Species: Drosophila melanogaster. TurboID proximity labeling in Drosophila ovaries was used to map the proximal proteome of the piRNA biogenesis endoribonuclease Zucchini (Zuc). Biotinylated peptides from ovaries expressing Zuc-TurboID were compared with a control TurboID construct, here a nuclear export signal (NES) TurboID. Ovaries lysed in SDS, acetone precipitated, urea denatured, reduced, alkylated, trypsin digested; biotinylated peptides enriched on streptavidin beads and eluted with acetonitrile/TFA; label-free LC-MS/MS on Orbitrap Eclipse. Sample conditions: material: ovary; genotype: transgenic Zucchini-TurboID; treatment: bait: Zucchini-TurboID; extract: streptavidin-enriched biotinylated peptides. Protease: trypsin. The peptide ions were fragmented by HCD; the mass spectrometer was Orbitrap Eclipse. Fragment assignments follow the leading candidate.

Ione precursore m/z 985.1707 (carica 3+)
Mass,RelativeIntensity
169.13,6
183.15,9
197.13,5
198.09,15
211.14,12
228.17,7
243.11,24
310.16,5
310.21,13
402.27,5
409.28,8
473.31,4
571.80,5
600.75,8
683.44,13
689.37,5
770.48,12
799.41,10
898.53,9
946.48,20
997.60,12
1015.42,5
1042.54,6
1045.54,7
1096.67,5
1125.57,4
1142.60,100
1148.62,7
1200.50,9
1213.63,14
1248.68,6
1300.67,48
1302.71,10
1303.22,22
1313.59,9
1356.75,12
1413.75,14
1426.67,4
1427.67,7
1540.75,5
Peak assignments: 169.13 internal PV-CO, 197.13 internal PV, 211.14 b2-NH3+, 228.17 b2+, 571.80 y9++, 799.41 y6+, 946.48 y7+, 1045.54 y8+, 1125.57 y9-NH3+, 1142.60 y9+, 1213.63 y10+, 1300.67 y11+, 1413.75 y12+, 1427.67 b12+, 1540.75 b13+
Candidate sequences:
* VKPPFYAM[Oxidation]YEQGLISAPVFSFYLNR [highly likely]
Modified residues: oxidation on M8
Theoretical neutral mass: 2952.4884 Da
Intensity explained: 52%
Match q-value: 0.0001
Protein: Cathepsin D (cathD, Q7K485)
Protein positions: 194-218
Precursor neutral mass: 2952.490 Da
Order not fixed by the main ion series: V1-K2, P3-G12, S20-R25